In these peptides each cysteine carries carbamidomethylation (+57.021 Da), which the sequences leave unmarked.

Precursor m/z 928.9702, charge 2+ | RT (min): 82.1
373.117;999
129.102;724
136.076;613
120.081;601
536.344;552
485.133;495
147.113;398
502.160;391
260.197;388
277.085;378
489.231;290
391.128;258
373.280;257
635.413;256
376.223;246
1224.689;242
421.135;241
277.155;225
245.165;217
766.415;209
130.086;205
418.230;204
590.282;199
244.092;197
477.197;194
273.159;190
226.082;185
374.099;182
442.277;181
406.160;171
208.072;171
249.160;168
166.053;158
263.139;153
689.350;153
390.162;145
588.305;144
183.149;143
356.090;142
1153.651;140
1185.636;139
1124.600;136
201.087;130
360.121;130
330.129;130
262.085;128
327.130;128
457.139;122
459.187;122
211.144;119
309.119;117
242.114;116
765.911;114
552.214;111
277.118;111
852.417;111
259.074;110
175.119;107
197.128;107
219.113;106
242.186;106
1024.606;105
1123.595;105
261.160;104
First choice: ENM[+15.9949]ELAEEFIVYLLK, 99%
Mods: oxidation on M3 | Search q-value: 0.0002 | From protein: Asparagine--tRNA ligase (asnS, Q73P19) | Protein positions: 268-282 | Measured neutral mass: 1855.926 Da | Order not fixed by the main ion series: E1-N2, E4-L5, E8-I10
Peak identities:
* 120.081 = F immonium
* 129.102 = y1-H2O
* 130.086 = y1-NH3
* 136.076 = Y immonium
* 147.113 = y1
* 201.087 = AE internal
* 226.082 = b2-H2O
* 242.186 = y2-H2O
* 244.092 = b2
* 249.160 = YL-CO internal
* 259.074 = M[+15.9949]E-H2O internal
* 260.197 = y2
* 261.160 = FI internal
* 262.085 = NM[+15.9949] internal
* 263.139 = VY internal
* 277.085 = M[+15.9949]E internal
* 277.118 = EF internal
* 277.155 = YL internal
* 327.130 = b3-CH4SO
* 330.129 = AEE internal
* 373.117 = b3-H2O
* 373.280 = y3
* 374.099 = b3-NH3
* 376.223 = IVY internal
* 391.128 = b3
* 406.160 = EEF internal
* 477.197 = AEEF internal
* 502.160 = b4-H2O
* 536.344 = y4
* 635.413 = y5
* 1024.606 = y8
* 1153.651 = y9
* 1224.689 = y10

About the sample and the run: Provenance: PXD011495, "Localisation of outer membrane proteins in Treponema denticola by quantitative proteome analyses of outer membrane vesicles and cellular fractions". Sampled organism(s): Treponema denticola ATCC 35405. Sample conditions: strain: ATCC 35405. Protease: trypsin. Instrument for these spectra: Q Exactive.